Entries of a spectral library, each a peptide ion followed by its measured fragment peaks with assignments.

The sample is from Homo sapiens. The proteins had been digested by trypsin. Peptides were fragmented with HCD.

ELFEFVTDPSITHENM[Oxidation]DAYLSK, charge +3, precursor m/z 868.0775
BEGIN PEAKS
[197.128, 11%]
[201.123, 4%] internal VT
[215.139, 49%] a2
[216.133, 2%] y2-H2O
[219.149, 7%] internal FV-CO
[225.123, 8%] b2-H2O
[234.144, 18%] y2
[243.134, 38%] b2
[247.143, 6%] internal FV
[249.123, 12%] internal FE-CO
[261.159, 2%] internal LF
[277.118, 59%] internal FE
[281.183, 6%]
[344.196, 5%]
[345.180, 5%]
[347.228, 12%] y3
[372.192, 19%] b3-H2O
[376.186, 4%] internal EFV
[390.202, 13%] b3
[424.186, 19%] internal FEF
[491.248, 3%] a4
[501.233, 20%] b4-H2O
[510.292, 6%] y4
[519.244, 13%] b4
[523.253, 4%] internal FEFV
[581.328, 8%] y5
[620.308, 2%]
[621.289, 2%]
[624.304, 2%]
[638.319, 4%] a5
[648.301, 7%] b5-H2O
[662.794, 2%] y11^2+
[665.325, 2%] internal PSITHE
[666.313, 4%] b5
[739.327, 4%]
[779.380, 24%] y14-CH4SO^2+
[802.374, 4%] y14-H2O^2+
[802.868, 5%] y14-NH3^2+
[811.378, 100%] y14^2+
[836.893, 6%]
[887.418, 12%] y16-CH4SO^2+
[910.408, 4%] y16-H2O^2+
[919.415, 55%] y16^2+
[936.950, 7%] y17-CH4SO^2+
[957.430, 5%] y8
[960.442, 2%] y17-NH3^2+
[968.948, 44%] y17^2+
[1010.485, 10%] y18-CH4SO^2+
[1033.477, 2%] y18-H2O^2+
[1042.484, 38%] y18^2+
[1075.502, 4%]
[1086.472, 6%] y9
[1097.999, 8%] y19-H2O^2+
[1107.006, 16%] y19^2+
[1159.530, 2%] y10-CH4SO
[1180.539, 11%] y20^2+
[1223.535, 8%] y10
[1260.578, 7%] y11-CH4SO
[1275.527, 4%]
[1324.587, 14%] y11
[1491.603, 2%]
[1524.696, 2%] y13
[1621.746, 11%] y14
[1838.821, 2%]
END PEAKS
ID confidence: 99%

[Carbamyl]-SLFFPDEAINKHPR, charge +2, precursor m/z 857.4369
BEGIN PEAKS
[120.081, 71%] imm(F)
[129.102, 32%]
[130.086, 4%]
[136.075, 8%]
[143.531, 4%]
[147.113, 6%]
[173.128, 6%]
[175.118, 17%] y1
[185.092, 4%] internal PD-CO
[201.124, 5%]
[213.085, 5%] internal PD
[214.117, 4%]
[226.118, 100%] b2-H2O
[231.123, 4%]
[244.129, 82%] b2
[256.206, 4%]
[267.149, 5%]
[272.171, 31%] y2
[305.469, 3%]
[313.639, 4%]
[342.129, 6%] internal PDE
[363.201, 6%] a3
[391.197, 30%] b3
[391.872, 4%]
[409.231, 8%] y3
[427.819, 4%]
[482.767, 8%] y8^2+
[537.325, 6%] y4
[588.811, 23%] y10^2+
[651.370, 19%] y5
[662.331, 8%]
[662.848, 17%]
[764.457, 7%] y6
[835.491, 9%] y7
[868.341, 5%]
[887.442, 9%]
[964.535, 25%] y8
[1079.559, 5%] y9
[1080.560, 5%] y9 iso1
[1159.588, 9%] y10-NH3
[1176.611, 83%] y10
[1323.664, 18%] y11
[1324.691, 9%]
[1759.038, 5%]
END PEAKS
ID confidence: 99%

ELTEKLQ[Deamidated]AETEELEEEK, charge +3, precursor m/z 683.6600
BEGIN PEAKS
[129.103, 42%] y1-H2O
[147.114, 9%] y1
[197.130, 28%]
[201.088, 21%] internal Q[Deamidated]A
[203.103, 19%] y3^2+
[213.088, 19%] internal TE-H2O
[215.140, 95%] a2
[225.124, 10%] b2-H2O
[231.098, 39%] internal TE
[240.136, 19%]
[241.083, 18%] internal EE-H2O
[243.135, 27%] b2
[258.145, 23%] y2-H2O
[259.094, 25%] internal EE
[276.155, 34%] y2
[284.124, 6%]
[326.173, 17%] b3-H2O
[360.138, 7%]
[369.177, 8%]
[371.231, 6%] internal EKL
[387.189, 22%] y3-H2O
[401.202, 7%]
[405.198, 27%] y3
[437.206, 11%]
[442.267, 17%] internal KLQ[Deamidated]A
[448.741, 8%] b8-H2O^2+
[453.158, 6%]
[455.215, 8%] b4-H2O
[472.279, 9%] internal LTEK
[494.727, 9%] y8-H2O^2+
[516.234, 19%] y4-H2O
[534.242, 57%] y4
[564.293, 9%]
[583.309, 8%] b5-H2O
[601.327, 7%] b5
[647.329, 80%] y5
[665.654, 21%]
[666.329, 19%]
[671.663, 18%]
[671.989, 10%]
[672.350, 20%]
[678.391, 16%]
[696.395, 30%] b6-H2O
[758.362, 24%]
[759.355, 6%]
[776.369, 100%] y6
[788.886, 9%] y13^2+
[789.398, 7%]
[801.404, 8%]
[825.440, 42%] b7-H2O
[887.408, 23%]
[894.930, 10%] y15-H2O^2+
[895.426, 27%] y15-NH3^2+
[896.473, 25%] b8-H2O
[903.929, 39%] y15^2+
[905.414, 59%] y7
[988.463, 7%] y8-H2O
[1006.461, 67%] y8
[1025.511, 19%] b9-H2O
[1126.559, 8%] b10-H2O
[1135.509, 7%] y9
[1206.544, 11%] y10
[1336.591, 8%]
[1448.675, 7%] y12
END PEAKS
ID confidence: 90%